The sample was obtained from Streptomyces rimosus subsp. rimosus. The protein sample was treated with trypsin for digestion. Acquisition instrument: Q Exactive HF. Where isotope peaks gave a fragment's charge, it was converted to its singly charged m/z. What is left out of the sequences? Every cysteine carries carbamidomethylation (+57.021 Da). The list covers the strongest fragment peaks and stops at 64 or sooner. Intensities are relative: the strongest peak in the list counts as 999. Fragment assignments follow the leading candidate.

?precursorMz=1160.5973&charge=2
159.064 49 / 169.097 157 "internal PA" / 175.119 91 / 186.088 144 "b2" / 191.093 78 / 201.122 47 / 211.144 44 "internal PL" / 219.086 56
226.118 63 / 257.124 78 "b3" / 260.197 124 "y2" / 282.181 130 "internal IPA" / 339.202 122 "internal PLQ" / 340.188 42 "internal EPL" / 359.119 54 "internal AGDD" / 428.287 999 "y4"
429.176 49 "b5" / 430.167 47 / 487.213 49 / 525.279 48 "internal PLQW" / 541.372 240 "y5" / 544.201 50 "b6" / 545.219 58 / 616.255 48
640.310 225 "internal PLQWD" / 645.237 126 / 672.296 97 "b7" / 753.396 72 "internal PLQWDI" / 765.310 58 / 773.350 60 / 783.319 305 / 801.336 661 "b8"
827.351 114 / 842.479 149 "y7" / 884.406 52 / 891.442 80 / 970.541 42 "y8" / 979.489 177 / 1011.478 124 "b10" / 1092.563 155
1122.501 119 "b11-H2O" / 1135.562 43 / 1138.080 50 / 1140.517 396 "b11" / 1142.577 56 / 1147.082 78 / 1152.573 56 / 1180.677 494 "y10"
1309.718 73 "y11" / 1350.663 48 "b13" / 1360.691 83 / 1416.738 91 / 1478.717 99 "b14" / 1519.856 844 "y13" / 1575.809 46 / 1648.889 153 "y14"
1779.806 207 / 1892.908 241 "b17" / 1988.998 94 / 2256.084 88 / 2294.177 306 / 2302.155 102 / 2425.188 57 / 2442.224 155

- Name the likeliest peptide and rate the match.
  NAAGDDKEPLEPLQWDIPAIK
Estimated probability: 0.99

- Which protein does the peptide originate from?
  Thermophilic serine proteinase (SRIMR7_31970, A0ABY3Z8Z8), residues 148 to 168.

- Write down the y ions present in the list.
  y2, y4, y5, y7, y8, y10, y11, y13 and y14.

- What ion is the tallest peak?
  The ion y4 accounts for m/z 428.287: the last 4 residues (PAIK), charge 1+.

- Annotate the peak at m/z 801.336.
  That's b8 at m/z 801.336, in other words the first 8 residues (NAAGDDKE), charge 1+.